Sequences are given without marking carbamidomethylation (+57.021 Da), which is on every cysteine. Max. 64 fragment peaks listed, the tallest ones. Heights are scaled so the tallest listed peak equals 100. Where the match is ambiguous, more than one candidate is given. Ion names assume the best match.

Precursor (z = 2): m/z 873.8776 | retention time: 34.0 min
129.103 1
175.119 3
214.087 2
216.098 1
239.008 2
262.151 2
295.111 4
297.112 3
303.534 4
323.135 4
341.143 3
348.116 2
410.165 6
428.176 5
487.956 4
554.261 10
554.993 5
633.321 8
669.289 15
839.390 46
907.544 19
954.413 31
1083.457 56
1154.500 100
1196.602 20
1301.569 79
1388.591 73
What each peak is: {"y1 +R": 175.119, "y2 +S": 262.151, "y4 +EY": 554.261, "y5 +D": 669.289, "y7 +AV": 839.390, "y8 +D": 954.413, "y9 +E": 1083.457, "y10 +A": 1154.500, "y11 +F": 1301.569, "y12 +S": 1388.591, "b3-18": 341.143, "b4-18": 428.176, "QS internal": 216.098}
Match: ETQSFAEDAVDEYSR
Est. probability: 99%
Next best: none close
Chemical formula: C73H107N19O31; Monoisotopic mass: 1745.7380 Da; Precursor mass error: +1.5 ppm; Bond coverage: 10 of 14; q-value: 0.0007; Protein: Uncharacterized protein (CHLRE_12g497850v5, A8JGL0); Position in protein: 66-80; Specificity: one end was not made by the enzyme; Stretches of unproven order: E1-Q3, A9-V10, E12-Y13

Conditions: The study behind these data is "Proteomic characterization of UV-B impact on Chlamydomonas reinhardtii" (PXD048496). This one is from Chlamydomonas reinhardtii. Cells disrupted with glass beads; membrane-enriched pellet solubilized in SDS/Laemmli, stacked in NuPAGE gel, in-gel trypsin digestion; nanoLC-MS/MS on a C18 column with 120-min gradient, Q Exactive HF, label-free. Experimental condition: material: cells, membrane-enriched pellet; treatment: control (UV-B blocked); time: 16 h; medium: High Salt Medium. Proteolysis: trypsin. Measurements were performed with Q Exactive HF as the instrument.